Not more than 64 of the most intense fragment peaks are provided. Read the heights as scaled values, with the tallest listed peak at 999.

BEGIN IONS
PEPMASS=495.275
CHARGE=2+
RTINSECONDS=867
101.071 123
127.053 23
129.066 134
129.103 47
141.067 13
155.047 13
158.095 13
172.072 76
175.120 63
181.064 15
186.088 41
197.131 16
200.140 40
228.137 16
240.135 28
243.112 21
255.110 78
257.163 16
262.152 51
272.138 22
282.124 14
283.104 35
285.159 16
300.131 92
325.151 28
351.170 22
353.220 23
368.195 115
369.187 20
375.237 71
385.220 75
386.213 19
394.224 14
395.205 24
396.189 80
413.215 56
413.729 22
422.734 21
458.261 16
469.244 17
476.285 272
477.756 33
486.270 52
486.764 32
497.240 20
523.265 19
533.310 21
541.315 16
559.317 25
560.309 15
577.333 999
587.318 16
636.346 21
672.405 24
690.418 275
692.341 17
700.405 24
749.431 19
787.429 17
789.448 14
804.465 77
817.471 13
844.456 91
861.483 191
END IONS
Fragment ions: 101.071 [a2] | 129.066 [b2] | 158.095 [a3] | 172.072 [internal GN] | 175.120 [y1] | 186.088 [b3] | 200.140 [internal NI-CO] | 228.137 [internal NI] | 243.112 [internal AGN] | 262.152 [y2] | 272.138 [a4] | 282.124 [b4-H2O] | 283.104 [b4-NH3] | 285.159 [internal GNI] | 300.131 [b4] | 375.237 [y3] | 385.220 [a5] | 394.224 [y7-NH3 2+] | 395.205 [b5-H2O] | 396.189 [b5-NH3] | 413.215 [b5] | 422.734 [y8-NH3 2+] | 476.285 [y4] | 486.270 [precursor-H2O 2+] | 486.764 [precursor-NH3 2+] | 497.240 [b6-NH3] | 559.317 [y5-H2O] | 560.309 [y5-NH3] | 577.333 [y5] | 672.405 [y6-H2O] | 690.418 [y6] | 787.429 [y7-NH3] | 804.465 [y7] | 844.456 [y8-NH3] | 861.483 [y8]
First choice: GAGNITTLSR (confident)
PTMs: none | Calculated monoisotopic mass: 988.5302 Da | Intensity explained: 81% | Bonds covered: 8 of 9 | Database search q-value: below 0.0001 | Protein: Molybdopterin molybdenumtransferase (moeA, Q726W6) | Position in protein: 368-377 | Organism: Nitratidesulfovibrio vulgaris | Measured neutral mass: 988.535 Da | Order not fixed by the main ion series: G1-A2

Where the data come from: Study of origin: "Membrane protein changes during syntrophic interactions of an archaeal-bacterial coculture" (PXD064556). The study's record names Nitratidesulfovibrio vulgaris str. Hildenborough and Methanococcus maripaludis S2. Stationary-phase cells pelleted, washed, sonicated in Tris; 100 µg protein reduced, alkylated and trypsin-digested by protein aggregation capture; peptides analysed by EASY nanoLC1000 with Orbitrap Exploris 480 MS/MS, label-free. The sample: material: whole cells; medium: CCMA medium, anaerobic, 37 °C; time: stationary phase. The digest was prepared with trypsin. Spectra were acquired by HCD fragmentation; the instrument was Orbitrap Exploris 480.